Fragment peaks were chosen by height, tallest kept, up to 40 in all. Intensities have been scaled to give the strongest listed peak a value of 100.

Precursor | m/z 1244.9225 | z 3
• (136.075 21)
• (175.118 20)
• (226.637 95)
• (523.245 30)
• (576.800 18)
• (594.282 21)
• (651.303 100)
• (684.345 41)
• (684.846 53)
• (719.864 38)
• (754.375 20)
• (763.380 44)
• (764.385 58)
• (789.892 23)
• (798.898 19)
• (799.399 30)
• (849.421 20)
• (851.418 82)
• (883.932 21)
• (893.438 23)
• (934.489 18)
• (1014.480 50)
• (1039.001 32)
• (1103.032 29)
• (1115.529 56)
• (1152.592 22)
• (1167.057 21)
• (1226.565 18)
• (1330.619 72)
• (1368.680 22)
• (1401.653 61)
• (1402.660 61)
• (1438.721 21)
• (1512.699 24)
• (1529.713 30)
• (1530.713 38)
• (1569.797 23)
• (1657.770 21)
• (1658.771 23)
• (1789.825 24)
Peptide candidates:
- (tmtpro)-RQESEAFSQASATSYQQQASQTYSLGASSSSR | 99%
Modifications: a TMTpro tag on the N-terminus
Calculated mass: 3731.7584 Da
Precursor mass error: -3.4 ppm
Matched intensity: 81%
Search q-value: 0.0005
Protein match: Myomesin-1 (Myom1, Q62234)
Position in protein: 55-86
Organism: Mus musculus
Observed mass: 3731.746 Da
Residues the ladder does not order: R1-E5, A6-F7, S8-Q9, S14-Q16, S20-Q21
Assigned peaks: 651.30: y7+ | 851.42: y9+ | 1330.62: y13+ | 1402.66: y14+ isotope | 1401.65: y14+ | 764.39: y8+ | 1115.53: y11+ | 684.85: b9++ isotope | 1014.48: y10+ | 763.38: b11++ | 684.35: b9++ | 719.86: b10++ | 1530.71: y15+ isotope | 1529.71: y15+ | 523.25: y5+ | 799.40: b12++ isotope | 1512.70: y15-NH3+ | 1658.77: y16+ isotope | 789.89: b12-H2O++ | 1152.59: b7+ | 136.08: immonium Y | 594.28: y6+ | 883.93: b14-H2O++ | 1657.77: y16+ | 1438.72: b10+ | 849.42: b13++ | 175.12: y1+ | 754.38: b11-H2O++ | 798.90: b12++ | 576.80: b7++ | 934.49: b5+ | 1226.57: y12-NH3+

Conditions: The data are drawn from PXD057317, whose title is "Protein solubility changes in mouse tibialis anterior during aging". Sample organism: Mus musculus. Recorded for this sample: material: tibialis anterior muscle; fraction: 54. Proteins were cut into peptides with trypsin. Acquisition: HCD on Orbitrap Exploris 480.